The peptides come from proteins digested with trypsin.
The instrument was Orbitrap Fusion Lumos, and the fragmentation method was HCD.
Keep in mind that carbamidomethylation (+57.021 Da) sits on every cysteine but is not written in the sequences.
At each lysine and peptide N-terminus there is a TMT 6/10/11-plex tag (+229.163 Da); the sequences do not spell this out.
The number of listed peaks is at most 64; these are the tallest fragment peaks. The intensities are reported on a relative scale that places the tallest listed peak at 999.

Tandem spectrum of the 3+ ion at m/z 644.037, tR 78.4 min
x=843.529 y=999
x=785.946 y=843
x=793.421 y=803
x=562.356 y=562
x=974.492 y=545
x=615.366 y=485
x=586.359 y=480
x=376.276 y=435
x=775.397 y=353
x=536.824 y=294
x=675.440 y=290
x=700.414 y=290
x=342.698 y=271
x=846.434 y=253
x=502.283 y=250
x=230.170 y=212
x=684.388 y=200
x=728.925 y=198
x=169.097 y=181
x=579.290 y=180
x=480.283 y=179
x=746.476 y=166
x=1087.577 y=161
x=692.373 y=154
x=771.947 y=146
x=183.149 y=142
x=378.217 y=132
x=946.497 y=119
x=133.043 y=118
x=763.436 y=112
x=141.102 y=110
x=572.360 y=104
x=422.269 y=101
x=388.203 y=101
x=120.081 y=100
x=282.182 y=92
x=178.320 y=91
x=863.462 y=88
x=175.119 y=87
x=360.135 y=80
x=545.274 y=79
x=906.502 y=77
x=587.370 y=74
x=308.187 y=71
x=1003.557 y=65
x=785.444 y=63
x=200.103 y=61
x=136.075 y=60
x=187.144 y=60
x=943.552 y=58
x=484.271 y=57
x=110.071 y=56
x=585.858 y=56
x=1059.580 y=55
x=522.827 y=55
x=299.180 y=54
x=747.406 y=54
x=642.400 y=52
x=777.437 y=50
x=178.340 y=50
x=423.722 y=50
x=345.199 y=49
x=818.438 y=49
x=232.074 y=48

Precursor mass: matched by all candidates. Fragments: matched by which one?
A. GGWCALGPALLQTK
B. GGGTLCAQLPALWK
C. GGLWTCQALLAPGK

GGGTLCAQLPALWK, choice B.

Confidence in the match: 99%
Fragment annotation: 133.043 immonium C(cam) | 230.170 whole tag | 282.182 int(LPA) | 360.135 int(CAQ) | 376.276 y1 | 422.269 y5²⁺ | 484.271 b4-H2O | 502.283 b4 | 562.356 y2 | 587.370 a5 | 615.366 b5 | 675.440 y3 | 746.476 y4 | 747.406 a6 | 775.397 b6 | 785.444 y12-NH3²⁺ | 818.438 a7 | 843.529 y5 | 846.434 b7 | 946.497 a8 | 974.492 b8 | 1059.580 a9 | 1087.577 b9